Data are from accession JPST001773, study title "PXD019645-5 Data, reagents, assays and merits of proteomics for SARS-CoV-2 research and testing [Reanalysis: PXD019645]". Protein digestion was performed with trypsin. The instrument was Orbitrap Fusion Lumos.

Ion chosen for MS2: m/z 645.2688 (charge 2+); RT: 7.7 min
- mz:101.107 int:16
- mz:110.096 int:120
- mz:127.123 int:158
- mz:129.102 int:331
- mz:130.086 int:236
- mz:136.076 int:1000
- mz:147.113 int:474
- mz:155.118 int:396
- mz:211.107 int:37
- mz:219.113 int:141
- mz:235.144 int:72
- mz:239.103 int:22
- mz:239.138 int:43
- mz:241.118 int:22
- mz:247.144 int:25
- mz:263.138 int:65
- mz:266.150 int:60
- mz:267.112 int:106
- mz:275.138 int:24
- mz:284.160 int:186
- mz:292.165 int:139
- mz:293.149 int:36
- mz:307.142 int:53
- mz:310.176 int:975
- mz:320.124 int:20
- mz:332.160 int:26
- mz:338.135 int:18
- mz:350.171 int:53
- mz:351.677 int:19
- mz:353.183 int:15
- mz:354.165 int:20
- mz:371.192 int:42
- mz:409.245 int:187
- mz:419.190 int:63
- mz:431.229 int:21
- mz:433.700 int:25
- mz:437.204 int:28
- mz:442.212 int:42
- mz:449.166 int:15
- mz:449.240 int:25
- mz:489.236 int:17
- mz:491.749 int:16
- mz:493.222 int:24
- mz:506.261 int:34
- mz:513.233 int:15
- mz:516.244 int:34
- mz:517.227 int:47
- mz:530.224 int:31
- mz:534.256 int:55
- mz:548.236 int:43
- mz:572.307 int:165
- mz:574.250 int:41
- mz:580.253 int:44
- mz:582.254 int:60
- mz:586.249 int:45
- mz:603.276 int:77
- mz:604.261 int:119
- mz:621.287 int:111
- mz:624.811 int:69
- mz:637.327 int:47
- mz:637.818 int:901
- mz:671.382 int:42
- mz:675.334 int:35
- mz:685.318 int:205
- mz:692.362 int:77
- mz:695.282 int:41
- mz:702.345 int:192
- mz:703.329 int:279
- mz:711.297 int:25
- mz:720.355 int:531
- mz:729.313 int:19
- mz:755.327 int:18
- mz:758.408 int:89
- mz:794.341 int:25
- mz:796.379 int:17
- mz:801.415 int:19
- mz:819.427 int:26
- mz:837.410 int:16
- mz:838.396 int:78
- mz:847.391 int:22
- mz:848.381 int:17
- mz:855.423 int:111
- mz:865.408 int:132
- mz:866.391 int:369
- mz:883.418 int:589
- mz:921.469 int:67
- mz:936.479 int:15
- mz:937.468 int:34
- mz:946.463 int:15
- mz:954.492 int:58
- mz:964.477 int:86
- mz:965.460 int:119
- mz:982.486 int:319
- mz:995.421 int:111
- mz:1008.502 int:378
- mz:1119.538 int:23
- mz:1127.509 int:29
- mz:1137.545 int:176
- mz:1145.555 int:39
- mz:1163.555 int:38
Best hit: YMSNVDSWC(cam)K
Assignment confidence: 0.99
Other contenders: -
Modifications: carbamidomethylation on C9
Chemical formula: C55H80N14O18S2
Calculated monoisotopic mass: 1288.5216 Da
Precursor mass error: +1.1 ppm
Matched intensity: 21%
Bond coverage: 7 of 9
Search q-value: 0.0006
Measured neutral mass: 1288.523 Da
Peak identities:
136.076: immonium Y
147.113: y1
129.102: y1-H2O
130.086: y1-NH3
995.421: y8
267.112: a2
307.142: y2
580.253: y4
695.282: y5
794.341: y6
493.222: y3
101.107: immonium K